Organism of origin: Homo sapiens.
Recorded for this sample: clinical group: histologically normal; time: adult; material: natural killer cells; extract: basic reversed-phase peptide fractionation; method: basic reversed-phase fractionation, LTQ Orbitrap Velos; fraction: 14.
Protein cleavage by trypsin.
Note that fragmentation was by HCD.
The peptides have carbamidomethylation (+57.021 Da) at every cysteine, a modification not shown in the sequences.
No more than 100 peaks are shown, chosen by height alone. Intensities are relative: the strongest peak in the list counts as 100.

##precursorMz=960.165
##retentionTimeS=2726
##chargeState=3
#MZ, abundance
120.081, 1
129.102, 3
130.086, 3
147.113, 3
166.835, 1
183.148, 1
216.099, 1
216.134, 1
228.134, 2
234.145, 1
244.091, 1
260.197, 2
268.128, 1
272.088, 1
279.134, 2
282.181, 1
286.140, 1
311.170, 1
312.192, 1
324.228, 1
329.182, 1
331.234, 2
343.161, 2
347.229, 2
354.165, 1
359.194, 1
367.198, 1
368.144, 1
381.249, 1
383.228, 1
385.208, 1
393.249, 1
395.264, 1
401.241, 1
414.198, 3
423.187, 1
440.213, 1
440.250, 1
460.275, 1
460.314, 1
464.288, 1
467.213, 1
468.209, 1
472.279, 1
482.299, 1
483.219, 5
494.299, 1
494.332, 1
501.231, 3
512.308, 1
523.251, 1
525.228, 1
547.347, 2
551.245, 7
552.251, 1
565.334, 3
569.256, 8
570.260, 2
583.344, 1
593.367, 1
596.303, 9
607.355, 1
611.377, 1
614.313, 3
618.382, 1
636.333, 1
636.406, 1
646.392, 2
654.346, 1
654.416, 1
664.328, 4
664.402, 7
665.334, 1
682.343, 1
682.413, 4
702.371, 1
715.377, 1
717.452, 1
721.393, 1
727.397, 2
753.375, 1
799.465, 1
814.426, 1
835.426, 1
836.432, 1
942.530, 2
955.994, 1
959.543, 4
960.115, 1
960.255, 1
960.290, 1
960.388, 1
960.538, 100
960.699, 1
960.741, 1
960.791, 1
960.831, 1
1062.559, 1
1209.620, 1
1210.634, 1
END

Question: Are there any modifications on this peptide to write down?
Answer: Yes. To be listed: cyclisation to pyroglutamate on the N-terminus.

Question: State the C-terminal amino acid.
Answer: Lysine, symbol K.

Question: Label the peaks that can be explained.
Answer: 147.11 (y1), 260.20 (y2), 331.23 (y3), 460.28 (y4), 721.39 (y6), 835.43 (y7), 1062.56 (y9), 1209.62 (y10), 955.99 (y16²⁺), 354.17 (b3), 468.21 (b4), 569.26 (b5), 682.34 (b6), 753.38 (b7), 129.10 (y1-H2O), 130.09 (y1-NH3), 551.25 (b5-H2O), 664.33 (b6-H2O), 440.21 (a4), 654.35 (a6), 311.17 (int LNT-H2O), 329.18 (int LNT), 702.37 (int PPRDHV), 120.08 (F immonium), 552.25 (b5-H2O isotope), 570.26 (b5 isotope), 665.33 (b6-H2O isotope), 836.43 (y7 isotope), 1210.63 (y10 isotope)

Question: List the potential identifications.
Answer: [-17.0265]-QELNTIASKPPRDHVFQVNNFEALK (near certain)

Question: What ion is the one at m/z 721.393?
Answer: The peak at m/z 721.393 belongs to y6, i.e. the last 6 residues (NFEALK), charge 1+.

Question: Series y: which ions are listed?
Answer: y1, y2, y3, y4, y6, y7, y9, y10 and y16.